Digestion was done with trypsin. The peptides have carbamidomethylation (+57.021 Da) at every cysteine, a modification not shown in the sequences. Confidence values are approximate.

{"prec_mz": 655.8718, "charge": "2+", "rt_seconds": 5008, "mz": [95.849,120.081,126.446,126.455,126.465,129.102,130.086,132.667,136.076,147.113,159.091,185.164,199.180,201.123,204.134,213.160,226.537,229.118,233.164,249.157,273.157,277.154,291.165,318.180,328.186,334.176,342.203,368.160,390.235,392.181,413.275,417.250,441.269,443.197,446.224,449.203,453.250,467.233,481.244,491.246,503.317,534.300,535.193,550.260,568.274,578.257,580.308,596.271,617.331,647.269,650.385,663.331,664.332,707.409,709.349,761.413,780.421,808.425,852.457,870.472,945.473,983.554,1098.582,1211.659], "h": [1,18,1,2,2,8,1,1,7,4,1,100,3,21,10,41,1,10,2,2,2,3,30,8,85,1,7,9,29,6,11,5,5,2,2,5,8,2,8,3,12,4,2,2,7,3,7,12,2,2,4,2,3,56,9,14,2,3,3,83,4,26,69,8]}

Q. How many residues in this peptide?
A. Number of residues: 12.

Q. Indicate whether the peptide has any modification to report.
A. No, none to report.

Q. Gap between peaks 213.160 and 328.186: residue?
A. The two peaks differ by 115.026; this matches aspartate (D), residue mass 115.027.

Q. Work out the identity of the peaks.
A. [(147.113, "y1"), (204.134, "y2"), (291.165, "y3"), (390.235, "y4"), (503.317, "y5"), (650.385, "y6"), (707.409, "y7"), (870.472, "y8"), (983.554, "y9"), (1098.582, "y10"), (1211.659, "y11"), (213.160, "b2"), (328.186, "b3"), (441.269, "b4"), (808.425, "b7"), (129.102, "y1-H2O"), (130.086, "y1-NH3"), (273.157, "y3-H2O"), (852.457, "y8-H2O"), (185.164, "a2"), (413.275, "a4"), (201.123, "int(LD-CO)"), (229.118, "int(LD)"), (249.157, "int(IY-CO)"), (277.154, "int(IY)"), (318.180, "int(GFI)"), (334.176, "int(IYG)"), (342.203, "int(LDI)"), (368.160, "int(YGF)"), (392.181, "int(DIY)"), (417.250, "int(GFIV)"), (449.203, "int(DIYG)"), (481.244, "int(IYGF)"), (120.081, "imm F"), (136.076, "imm Y")]

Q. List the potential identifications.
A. VLDIYGFIVSGK
Confidence in the match: near certain